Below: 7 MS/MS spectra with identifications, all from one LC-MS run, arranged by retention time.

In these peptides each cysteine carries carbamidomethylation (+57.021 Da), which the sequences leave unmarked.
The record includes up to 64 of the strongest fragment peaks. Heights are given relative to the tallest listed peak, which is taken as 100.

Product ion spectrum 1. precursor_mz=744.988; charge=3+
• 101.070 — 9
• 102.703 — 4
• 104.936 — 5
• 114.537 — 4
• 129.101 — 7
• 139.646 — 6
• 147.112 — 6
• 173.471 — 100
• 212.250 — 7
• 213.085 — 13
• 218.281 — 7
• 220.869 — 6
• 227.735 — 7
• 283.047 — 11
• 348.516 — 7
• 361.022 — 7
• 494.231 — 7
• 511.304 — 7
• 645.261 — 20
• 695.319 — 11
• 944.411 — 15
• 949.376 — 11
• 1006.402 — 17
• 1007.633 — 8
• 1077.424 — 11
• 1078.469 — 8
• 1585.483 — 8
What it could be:
* ATQEKEEQPDAGGCTHMSEK - 90%
Mods: only the fixed ones
Assigned peaks: imm(Q) at 101.07 | y1-H2O+ at 129.10 | y1+ at 147.11 | y4+ at 494.23 | y12++ at 645.26 | b8+ at 944.41 | y8+ at 949.38 | y9+ at 1006.40 | y10+ at 1077.42

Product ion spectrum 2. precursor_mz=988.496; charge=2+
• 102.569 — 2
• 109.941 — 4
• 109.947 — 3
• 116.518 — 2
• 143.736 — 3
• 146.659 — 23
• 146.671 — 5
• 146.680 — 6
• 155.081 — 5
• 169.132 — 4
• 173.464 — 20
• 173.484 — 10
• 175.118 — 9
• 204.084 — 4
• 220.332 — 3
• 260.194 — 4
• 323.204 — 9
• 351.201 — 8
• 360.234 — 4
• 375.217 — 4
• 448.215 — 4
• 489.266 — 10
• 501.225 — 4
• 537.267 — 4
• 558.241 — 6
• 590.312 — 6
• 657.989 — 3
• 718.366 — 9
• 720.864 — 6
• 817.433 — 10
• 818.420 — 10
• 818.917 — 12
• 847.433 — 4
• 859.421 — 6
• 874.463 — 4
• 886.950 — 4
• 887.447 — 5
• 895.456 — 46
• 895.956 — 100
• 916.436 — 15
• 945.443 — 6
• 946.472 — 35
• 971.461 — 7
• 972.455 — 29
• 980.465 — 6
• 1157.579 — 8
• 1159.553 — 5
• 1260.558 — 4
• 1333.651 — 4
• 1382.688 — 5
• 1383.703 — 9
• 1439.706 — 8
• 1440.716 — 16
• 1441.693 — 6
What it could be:
* GEPGPVGPQGLAGPSGEEGKR - 90%
Mods: none
Assigned peaks: y1+ at 175.12 | int(PGPV) at 351.20 | y3+ at 360.23 | b6+ at 537.27 | y17++ at 818.42 | y17++ iso1 at 818.92 | y8+ at 859.42 | y19-NH3++ at 886.95 | y19-NH3++ iso1 at 887.45 | y19++ at 895.46 | y9+ at 916.44 | y12+ at 1157.58 | y14+ at 1382.69 | y15+ at 1439.71

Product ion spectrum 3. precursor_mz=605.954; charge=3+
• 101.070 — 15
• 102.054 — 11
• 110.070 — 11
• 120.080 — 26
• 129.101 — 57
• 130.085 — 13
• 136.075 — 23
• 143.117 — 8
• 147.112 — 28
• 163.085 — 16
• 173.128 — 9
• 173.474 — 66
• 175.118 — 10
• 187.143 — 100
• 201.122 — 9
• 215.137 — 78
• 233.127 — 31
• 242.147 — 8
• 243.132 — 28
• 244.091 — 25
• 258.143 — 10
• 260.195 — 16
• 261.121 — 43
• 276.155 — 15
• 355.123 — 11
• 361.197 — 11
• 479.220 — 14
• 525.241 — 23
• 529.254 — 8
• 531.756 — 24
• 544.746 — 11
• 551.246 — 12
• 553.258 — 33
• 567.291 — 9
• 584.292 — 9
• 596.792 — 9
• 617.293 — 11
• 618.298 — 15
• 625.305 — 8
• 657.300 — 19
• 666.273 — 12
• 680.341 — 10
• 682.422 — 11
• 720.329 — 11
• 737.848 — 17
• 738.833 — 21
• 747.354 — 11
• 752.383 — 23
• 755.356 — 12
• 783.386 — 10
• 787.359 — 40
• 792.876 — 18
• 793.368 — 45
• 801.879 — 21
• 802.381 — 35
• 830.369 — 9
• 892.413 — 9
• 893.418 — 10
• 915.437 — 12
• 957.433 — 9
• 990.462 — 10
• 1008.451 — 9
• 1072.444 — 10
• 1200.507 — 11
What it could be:
* LEPYIQDYKDQM(ox)EK - 99%
Mods: oxidation on M12
Assigned peaks: imm(Q) at 101.07 | imm(E) at 102.05 | y1-H2O+ at 129.10 | y1-NH3+ at 130.09 | imm(Y) at 136.08 | y1+ at 147.11 | a2+ at 215.14 | b2+ at 243.13 | y2-H2O+ at 258.14 | y2+ at 276.16 | y7++ at 479.22 | y12+++ at 525.24 | y4+ at 551.25 | int(PYIQD) at 617.29 | y10-CH4SO++ at 625.31 | y10++ at 657.30 | y5+ at 666.27 | y11++ at 738.83 | y12-CH4SO++ at 755.36 | y12++ at 787.36 | y7+ at 957.43 | y8-CH4SO+ at 1008.45 | y8+ at 1072.44 | y9+ at 1200.51

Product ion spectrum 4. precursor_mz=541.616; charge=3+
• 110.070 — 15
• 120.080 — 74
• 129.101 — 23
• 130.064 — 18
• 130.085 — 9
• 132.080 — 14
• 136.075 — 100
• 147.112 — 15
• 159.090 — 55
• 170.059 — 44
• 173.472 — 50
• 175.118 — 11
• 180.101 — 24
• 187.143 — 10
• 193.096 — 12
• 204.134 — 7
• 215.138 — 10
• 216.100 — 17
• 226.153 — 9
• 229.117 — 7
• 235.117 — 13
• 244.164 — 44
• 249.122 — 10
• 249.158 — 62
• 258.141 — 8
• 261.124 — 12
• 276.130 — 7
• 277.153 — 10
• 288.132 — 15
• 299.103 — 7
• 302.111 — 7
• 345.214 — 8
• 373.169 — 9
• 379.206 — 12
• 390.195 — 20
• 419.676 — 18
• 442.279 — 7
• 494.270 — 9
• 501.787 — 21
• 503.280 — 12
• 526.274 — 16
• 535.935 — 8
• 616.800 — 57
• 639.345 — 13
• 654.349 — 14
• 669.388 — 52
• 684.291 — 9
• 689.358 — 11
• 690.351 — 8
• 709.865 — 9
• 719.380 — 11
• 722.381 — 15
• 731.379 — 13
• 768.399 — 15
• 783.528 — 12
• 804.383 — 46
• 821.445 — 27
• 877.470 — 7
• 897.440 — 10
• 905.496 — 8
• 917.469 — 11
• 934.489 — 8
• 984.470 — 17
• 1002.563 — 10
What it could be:
* WEGTFPHVPNITPK - 90%
Mods: none
Assigned peaks: imm(H) at 110.07 | imm(F) at 120.08 | y1-H2O+ at 129.10 | y1-NH3+ at 130.09 | y1+ at 147.11 | imm(W) at 159.09 | y2-H2O+ at 226.15 | y2+ at 244.16 | a2+ at 288.13 | y3+ at 345.21 | y9++ at 501.79 | prec-NH3+++ at 535.94 | y12++ at 654.35 | y6+ at 669.39 | y13-H2O++ at 709.87 | y9+ at 1002.56

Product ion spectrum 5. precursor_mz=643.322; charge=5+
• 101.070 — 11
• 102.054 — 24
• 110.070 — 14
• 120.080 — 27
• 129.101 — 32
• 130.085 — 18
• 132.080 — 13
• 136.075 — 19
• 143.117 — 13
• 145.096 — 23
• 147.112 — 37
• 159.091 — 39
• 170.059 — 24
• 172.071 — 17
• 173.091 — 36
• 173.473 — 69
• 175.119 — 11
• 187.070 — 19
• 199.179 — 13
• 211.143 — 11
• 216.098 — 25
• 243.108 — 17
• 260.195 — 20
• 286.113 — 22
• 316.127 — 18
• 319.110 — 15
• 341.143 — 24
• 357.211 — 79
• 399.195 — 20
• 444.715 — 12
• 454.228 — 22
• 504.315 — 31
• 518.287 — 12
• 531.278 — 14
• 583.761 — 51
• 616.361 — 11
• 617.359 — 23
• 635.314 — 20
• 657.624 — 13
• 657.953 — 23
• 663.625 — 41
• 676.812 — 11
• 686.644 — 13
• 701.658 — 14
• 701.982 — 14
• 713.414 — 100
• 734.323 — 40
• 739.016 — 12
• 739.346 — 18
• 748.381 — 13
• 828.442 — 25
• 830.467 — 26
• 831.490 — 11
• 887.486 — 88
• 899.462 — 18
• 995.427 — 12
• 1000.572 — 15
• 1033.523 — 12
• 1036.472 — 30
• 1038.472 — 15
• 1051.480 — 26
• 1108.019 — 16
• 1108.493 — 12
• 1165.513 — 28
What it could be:
* TAVIDHHNYDVSDPGEHTLIVADPENLLK - 90%
Mods: none
Assigned peaks: imm(E) at 102.05 | imm(H) at 110.07 | y1-H2O+ at 129.10 | y1-NH3+ at 130.09 | imm(Y) at 136.08 | a2+ at 145.10 | y1+ at 147.11 | b2+ at 173.09 | y2+ at 260.20 | int(PEN) at 341.14 | y6++ at 357.21 | b8++ at 444.72 | int(PENL) at 454.23 | b10++ at 583.76 | y5+ at 616.36 | int(PGEHTL) at 635.31 | b18+++ at 663.63 | b12++ at 676.81 | y6+ at 713.41 | b13++ at 734.32 | b20+++ at 739.02 | b20+++ iso1 at 739.35 | y7+ at 828.44 | b9+ at 1051.48 | b20++ at 1108.02

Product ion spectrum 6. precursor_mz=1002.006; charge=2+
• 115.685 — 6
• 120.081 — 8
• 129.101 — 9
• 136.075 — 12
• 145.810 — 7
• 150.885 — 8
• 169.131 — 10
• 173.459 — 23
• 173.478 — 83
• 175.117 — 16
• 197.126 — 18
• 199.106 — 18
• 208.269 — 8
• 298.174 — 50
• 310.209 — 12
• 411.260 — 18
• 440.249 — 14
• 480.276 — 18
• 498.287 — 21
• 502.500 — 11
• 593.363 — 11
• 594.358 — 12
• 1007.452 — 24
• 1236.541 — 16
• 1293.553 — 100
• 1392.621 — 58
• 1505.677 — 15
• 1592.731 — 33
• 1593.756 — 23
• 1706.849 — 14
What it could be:
* TPVISLVGNDACWSQISR - 90%
Mods: only the fixed ones
Assigned peaks: int(PV-CO) at 169.13 | y1+ at 175.12 | int(PV) at 197.13 | b2+ at 199.11 | b3+ at 298.17 | int(PVI) at 310.21 | b4+ at 411.26 | b5-H2O+ at 480.28 | b5+ at 498.29 | b6-H2O+ at 593.36 | y10+ at 1236.54 | y11+ at 1293.55 | y12+ at 1392.62 | y14+ at 1592.73

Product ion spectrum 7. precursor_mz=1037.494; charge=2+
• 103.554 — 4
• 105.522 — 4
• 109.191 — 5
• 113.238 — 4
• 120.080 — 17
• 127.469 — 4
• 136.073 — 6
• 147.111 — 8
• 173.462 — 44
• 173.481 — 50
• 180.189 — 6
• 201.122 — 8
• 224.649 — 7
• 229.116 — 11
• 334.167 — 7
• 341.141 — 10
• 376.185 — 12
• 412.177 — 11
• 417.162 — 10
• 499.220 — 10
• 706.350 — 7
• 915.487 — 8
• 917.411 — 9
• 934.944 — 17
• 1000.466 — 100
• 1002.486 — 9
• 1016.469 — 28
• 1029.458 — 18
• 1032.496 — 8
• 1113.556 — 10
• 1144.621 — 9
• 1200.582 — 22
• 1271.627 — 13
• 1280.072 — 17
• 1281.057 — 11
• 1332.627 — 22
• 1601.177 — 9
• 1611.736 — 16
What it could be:
* DLFSPENASLPGMVADEGPK - 90%
Mods: none
Assigned peaks: imm(F) at 120.08 | y1+ at 147.11 | a2+ at 201.12 | b2+ at 229.12 | int(PEN) at 341.14 | b3+ at 376.19 | int(PENA) at 412.18 | y10+ at 1000.47 | y11+ at 1113.56 | y12+ at 1200.58 | y13+ at 1271.63 | y16+ at 1611.74

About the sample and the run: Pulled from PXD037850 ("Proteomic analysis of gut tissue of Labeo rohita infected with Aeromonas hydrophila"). The sample was prepared from Labeo rohita. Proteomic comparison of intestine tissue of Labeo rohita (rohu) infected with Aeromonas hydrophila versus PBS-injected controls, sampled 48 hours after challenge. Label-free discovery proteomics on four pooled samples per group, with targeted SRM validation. Conditions of this sample: material: intestine tissue; treatment: vehicle (PBS injection); time: 48 hours post infection. Peptides were produced with trypsin as the protease. Precursors were fragmented using HCD; instrument: Orbitrap Fusion.